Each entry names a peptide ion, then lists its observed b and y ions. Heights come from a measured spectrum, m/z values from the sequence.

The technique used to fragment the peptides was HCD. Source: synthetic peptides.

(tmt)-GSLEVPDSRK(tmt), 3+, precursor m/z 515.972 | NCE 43
266.6920 [10] = y2²⁺
287.1917 [50] = b1
310.2081 [999] = y3²⁺
374.2237 [130] = b2
376.2757 [250] = y1
416.2479 [40] = y5²⁺
465.7821 [80] = y6²⁺
487.3078 [180] = b3
586.8455 [10] = y8²⁺
616.3503 [529] = b4
619.4089 [50] = y3
630.3615 [20] = y9²⁺
715.4188 [110] = b5
734.4358 [10] = y4
831.4886 [50] = y5
927.4985 [100] = b7
1059.5996 [10] = y7

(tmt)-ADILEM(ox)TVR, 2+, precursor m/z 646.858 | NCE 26
175.1190 [529] = y1
274.1874 [140] = y2
301.2073 [230] = b1
375.2350 [70] = y3
416.2343 [999] = b2
522.2704 [220] = y4
529.3184 [250] = b3
642.4024 [310] = b4
651.3130 [40] = y5
764.3971 [100] = y6
771.4450 [659] = b5
877.4811 [340] = y7
918.4804 [130] = b6
992.5081 [120] = y8
1019.5281 [130] = b7

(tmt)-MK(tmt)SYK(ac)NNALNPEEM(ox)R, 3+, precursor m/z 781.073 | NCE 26
175.1190 [200] = y1
322.1544 [270] = y2
361.2107 [120] = b1
403.2539 [110] = b3²⁺
451.1969 [130] = y3
484.7856 [170] = b4²⁺
569.8384 [450] = b5²⁺
626.8599 [390] = b6²⁺
677.2923 [450] = y5
683.8813 [689] = b7²⁺
719.3998 [999] = b8²⁺
775.9419 [400] = b9²⁺
791.3352 [380] = y6
832.9634 [799] = b10²⁺
904.4193 [220] = y7
946.0110 [100] = b12²⁺
975.4564 [70] = y8
991.0042 [70] = y14²⁺
1010.5323 [160] = b13²⁺
1089.4994 [210] = y9

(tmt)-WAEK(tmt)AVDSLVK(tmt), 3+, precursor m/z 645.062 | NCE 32
376.2757 [200] = y1
416.2495 [90] = b1
475.3441 [140] = y2
487.2866 [130] = b2
522.8157 [140] = b5²⁺
572.3500 [250] = b6²⁺
588.4282 [50] = y3
616.3292 [130] = b3
629.8635 [999] = b7²⁺
659.4290 [120] = y8²⁺
673.3795 [130] = b8²⁺
675.4603 [490] = y4
723.9503 [70] = y9²⁺
729.9215 [150] = b9²⁺
759.4688 [170] = y10²⁺
779.4557 [140] = b10²⁺
790.4872 [160] = y5
1258.7196 [10] = b7

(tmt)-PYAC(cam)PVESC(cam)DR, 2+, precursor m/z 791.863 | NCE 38
175.1190 [999] = y1
290.1459 [80] = y2
327.2230 [50] = b1
450.1765 [70] = y3
490.2863 [470] = b2
537.2086 [579] = y4
561.3234 [490] = b3
666.2512 [80] = y5
721.3541 [749] = b4
765.3196 [40] = y6
818.4068 [40] = b5
862.3723 [460] = y7
917.4752 [190] = b6
1022.4030 [210] = y8
1046.5178 [220] = b7
1093.4401 [200] = y9
1133.5498 [40] = b8
1256.5034 [90] = y10
1408.6074 [140] = b10

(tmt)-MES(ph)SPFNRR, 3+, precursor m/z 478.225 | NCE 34
166.1137 [70] = y2²⁺
175.1190 [999] = y1
223.1351 [80] = y3²⁺
296.6693 [80] = y4²⁺
331.2201 [50] = y2
345.1957 [699] = y5²⁺
361.2107 [569] = b1
388.7117 [799] = y6²⁺
490.2533 [440] = b2
592.3314 [140] = y4
689.3842 [60] = y5

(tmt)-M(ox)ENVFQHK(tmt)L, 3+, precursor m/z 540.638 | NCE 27
313.7130 [979] = y3²⁺
377.2056 [20] = b1
377.7423 [204] = y4²⁺
451.2765 [408] = y5²⁺
489.3598 [999] = y2
500.8107 [41] = y6²⁺
506.2482 [61] = b2
557.8322 [102] = y7²⁺
566.2764 [428] = b7²⁺
620.2911 [245] = b3
626.4187 [979] = y3
719.3596 [693] = b4
754.4773 [306] = y4
866.4280 [265] = b5
901.5457 [82] = y5
994.4865 [224] = b6

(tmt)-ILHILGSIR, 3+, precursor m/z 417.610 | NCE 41
175.1190 [270] = y1
288.2030 [20] = y2
297.2023 [80] = b3²⁺
343.2543 [809] = b1
375.2350 [30] = y3
432.2565 [250] = y4
456.3383 [999] = b2
545.3406 [380] = y5
593.3973 [180] = b3
658.4246 [90] = y6

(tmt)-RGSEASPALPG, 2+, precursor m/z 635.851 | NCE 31
173.0921 [849] = y2
286.1761 [90] = y3
409.2219 [30] = b6²⁺
454.2660 [10] = y5
457.7483 [30] = b7²⁺
493.2668 [839] = b8²⁺
549.8089 [999] = b9²⁺
598.3353 [40] = b10²⁺
659.3674 [20] = b4
730.4045 [10] = b5
817.4365 [70] = b6
985.5264 [250] = b8
1098.6105 [509] = b9

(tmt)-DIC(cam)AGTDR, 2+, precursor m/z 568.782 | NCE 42
175.1190 [999] = y1
290.1459 [40] = y2
345.1971 [500] = b1
448.2150 [50] = y4
458.2812 [190] = b2
519.2521 [80] = y5
618.3119 [250] = b3
679.2828 [90] = y6
689.3490 [130] = b4
746.3704 [160] = b5
792.3669 [370] = y7
847.4181 [40] = b6
962.4451 [180] = b7